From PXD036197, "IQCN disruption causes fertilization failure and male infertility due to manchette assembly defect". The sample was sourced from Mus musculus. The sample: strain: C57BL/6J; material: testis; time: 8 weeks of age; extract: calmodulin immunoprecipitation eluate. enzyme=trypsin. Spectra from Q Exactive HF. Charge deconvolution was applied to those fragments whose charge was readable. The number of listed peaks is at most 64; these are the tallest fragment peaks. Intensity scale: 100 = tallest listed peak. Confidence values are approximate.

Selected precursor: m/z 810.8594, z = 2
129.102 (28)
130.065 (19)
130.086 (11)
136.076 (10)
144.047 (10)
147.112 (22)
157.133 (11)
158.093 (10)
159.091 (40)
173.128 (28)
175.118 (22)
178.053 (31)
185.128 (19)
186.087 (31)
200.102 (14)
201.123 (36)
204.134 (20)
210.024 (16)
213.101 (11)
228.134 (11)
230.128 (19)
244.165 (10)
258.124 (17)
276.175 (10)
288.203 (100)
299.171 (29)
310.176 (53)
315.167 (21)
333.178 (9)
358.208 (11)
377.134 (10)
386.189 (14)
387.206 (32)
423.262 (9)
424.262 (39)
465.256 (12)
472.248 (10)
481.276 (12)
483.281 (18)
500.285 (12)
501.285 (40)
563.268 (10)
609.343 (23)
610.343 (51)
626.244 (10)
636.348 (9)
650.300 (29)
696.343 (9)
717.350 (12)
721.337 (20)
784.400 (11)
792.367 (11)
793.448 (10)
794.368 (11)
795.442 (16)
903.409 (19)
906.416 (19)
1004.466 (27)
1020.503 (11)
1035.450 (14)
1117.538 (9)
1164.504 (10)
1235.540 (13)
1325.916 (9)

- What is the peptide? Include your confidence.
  {"WAQAEENAASTEEGK": "confident"}

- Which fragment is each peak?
  147.112 is y1; 204.134 is y2; 333.178 is y3; 563.268 is y5; 650.300 is y6; 721.337 is y7; 792.367 is y8; 906.416 is y9; 1164.504 is y11; 1235.540 is y12; 258.124 is b2; 129.102 is y1-H2O; 130.086 is y1-NH3; 315.167 is y3-H2O; 230.128 is a2; 159.091 is immonium W

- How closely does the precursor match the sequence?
  The computed m/z is 810.8604; the error is therefore -1.3 ppm.